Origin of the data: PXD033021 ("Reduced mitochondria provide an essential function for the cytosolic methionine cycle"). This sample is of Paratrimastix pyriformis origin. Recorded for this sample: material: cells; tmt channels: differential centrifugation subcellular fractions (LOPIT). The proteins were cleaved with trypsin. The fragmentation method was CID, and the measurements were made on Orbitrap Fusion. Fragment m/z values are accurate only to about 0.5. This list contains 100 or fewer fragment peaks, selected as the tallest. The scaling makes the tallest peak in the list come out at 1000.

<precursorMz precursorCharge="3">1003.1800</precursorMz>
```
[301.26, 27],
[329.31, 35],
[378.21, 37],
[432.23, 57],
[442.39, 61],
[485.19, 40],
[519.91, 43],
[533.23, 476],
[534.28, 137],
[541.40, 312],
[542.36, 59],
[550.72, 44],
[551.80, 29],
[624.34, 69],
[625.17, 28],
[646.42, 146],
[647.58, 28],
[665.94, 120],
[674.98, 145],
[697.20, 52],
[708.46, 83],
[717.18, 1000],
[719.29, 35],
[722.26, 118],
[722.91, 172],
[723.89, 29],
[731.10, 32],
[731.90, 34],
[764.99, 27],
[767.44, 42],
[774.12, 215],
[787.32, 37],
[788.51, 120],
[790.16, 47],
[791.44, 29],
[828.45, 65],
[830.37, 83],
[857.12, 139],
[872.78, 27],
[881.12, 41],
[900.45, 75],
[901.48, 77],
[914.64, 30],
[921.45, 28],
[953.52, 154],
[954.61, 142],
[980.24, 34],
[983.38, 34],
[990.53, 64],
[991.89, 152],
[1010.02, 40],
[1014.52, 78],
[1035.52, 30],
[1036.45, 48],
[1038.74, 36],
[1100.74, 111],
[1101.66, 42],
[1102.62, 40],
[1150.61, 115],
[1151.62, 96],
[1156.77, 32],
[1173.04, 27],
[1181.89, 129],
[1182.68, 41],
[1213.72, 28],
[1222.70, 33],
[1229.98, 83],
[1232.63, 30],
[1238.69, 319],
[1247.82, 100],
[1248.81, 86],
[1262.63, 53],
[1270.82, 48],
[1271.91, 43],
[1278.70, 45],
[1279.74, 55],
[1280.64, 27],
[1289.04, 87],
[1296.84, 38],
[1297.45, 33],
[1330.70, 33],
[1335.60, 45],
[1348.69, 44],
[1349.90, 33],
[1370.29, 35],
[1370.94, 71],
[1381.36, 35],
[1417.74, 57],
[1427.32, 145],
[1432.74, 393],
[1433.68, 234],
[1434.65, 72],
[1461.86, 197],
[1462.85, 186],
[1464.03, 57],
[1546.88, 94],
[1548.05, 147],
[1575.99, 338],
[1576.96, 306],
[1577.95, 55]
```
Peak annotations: 432.23 -> y_3 +QER | 533.23 -> y_4 +T | 646.42 -> y_5 +I | 990.53 -> y_8 +C(cam)LA | 1150.61 -> y_9 +C(cam) | 1278.70 -> y_10 +Q | 1335.60 -> y_11 +G | 1432.74 -> y_12 +P | 1546.88 -> y_13 +N | 774.12 -> y_13(2+) | 881.12 -> y_15(2+) +TL | 329.31 -> b_1 +(tmt)-V | 442.39 -> b_2 +L | 541.40 -> b_3 +V | 767.44 -> b_5 +PE | 953.52 -> b_7 +GE | 1100.74 -> b_8 +F | 1247.82 -> b_9 +F | 1348.69 -> b_10 +T | 674.98 -> b_10(2+) | 1461.86 -> b_11 +L | 1575.99 -> b_12 +N | 788.51 -> b_12(2+) | 1181.89 -> b_19(2+) | 1289.04 -> b_21(2+) +IT | 1330.70 -> b_10-H2O | 301.26 -> a_1 | 717.18 -> y_12(2+) or y_6 | 830.37 -> y_7 or y_14(2+) | 534.28 -> y_4 isotope | 542.36 -> b_3 isotope | 647.58 -> y_5 isotope | 1101.66 -> b_8 isotope | 1151.62 -> y_9 isotope | 1248.81 -> b_9 isotope | 1433.68 -> y_12 isotope | 1462.85 -> b_11 isotope | 1576.96 -> b_12 isotope
Rank 1: (tmt)-VLVPEGEFFTLNPGQC(cam)C(cam)LAITQER
Chance of being right: 99%
Could also be: nothing close
Modifications: a TMT 6/10/11-plex tag on the N-terminus, carbamidomethylation on C16 and carbamidomethylation on C17 | Monoisotopic mass: 3006.5146 Da | Precursor error: +1.2 ppm | Intensity explained: 61% | Source protein: dCTP deaminase (PAPYR_8186, A0ABQ8UFS3) | Species: Paratrimastix pyriformis | Precursor neutral mass: 3006.518 Da